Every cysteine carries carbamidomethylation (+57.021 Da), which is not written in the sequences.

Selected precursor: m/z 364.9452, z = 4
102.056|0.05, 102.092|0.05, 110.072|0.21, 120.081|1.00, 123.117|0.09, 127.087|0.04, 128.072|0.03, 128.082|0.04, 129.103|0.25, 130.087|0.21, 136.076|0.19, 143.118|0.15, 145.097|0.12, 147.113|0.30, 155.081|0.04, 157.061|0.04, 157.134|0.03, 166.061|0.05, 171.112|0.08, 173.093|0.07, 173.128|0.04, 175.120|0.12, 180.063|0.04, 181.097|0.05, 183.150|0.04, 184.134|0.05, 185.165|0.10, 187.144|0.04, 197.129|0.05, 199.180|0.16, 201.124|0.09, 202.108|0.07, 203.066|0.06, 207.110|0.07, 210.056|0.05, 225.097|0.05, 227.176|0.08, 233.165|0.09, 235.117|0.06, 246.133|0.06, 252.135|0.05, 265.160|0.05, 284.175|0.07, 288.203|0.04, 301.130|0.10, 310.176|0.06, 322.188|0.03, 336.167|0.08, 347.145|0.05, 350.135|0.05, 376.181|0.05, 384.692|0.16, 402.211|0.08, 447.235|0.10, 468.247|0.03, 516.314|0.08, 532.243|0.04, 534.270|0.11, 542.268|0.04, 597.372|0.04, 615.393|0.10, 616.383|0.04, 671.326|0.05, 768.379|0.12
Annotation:
147.113 y1+
310.176 y2+
447.235 y3+
534.270 y4+
671.326 y5+
336.167 y5++
768.379 y6+
384.692 y6++
542.268 y9++
227.176 b2+
129.103 y1-H2O+
130.087 y1-NH3+
376.181 y6-NH3++
199.180 a2+
203.066 int SD
225.097 int HS
235.117 int PH
301.130 int HY
350.135 int FSD
110.072 immonium H
120.081 immonium F
136.076 immonium Y
Peptide: ILFSDLPHSHYK (confident, 99%)
Modifications: none | Calculated mass: 1455.7510 Da | Backbone bonds with an ion: 8 of 11 | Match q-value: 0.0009 | From protein: Endoplasmic reticulum oxidoreductin-1 (ero-1, Q7YTU4) | Order not shown by the fragments: S4-L6

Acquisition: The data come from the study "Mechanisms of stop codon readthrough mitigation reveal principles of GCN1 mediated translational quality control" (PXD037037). Species in the dataset: Caenorhabditis elegans and Homo sapiens. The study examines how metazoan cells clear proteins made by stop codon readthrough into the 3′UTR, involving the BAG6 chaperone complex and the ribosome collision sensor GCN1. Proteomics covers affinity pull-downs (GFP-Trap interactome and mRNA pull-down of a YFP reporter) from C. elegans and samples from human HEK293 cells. Digestion was done with trypsin. Setup: Q Exactive HF, HCD.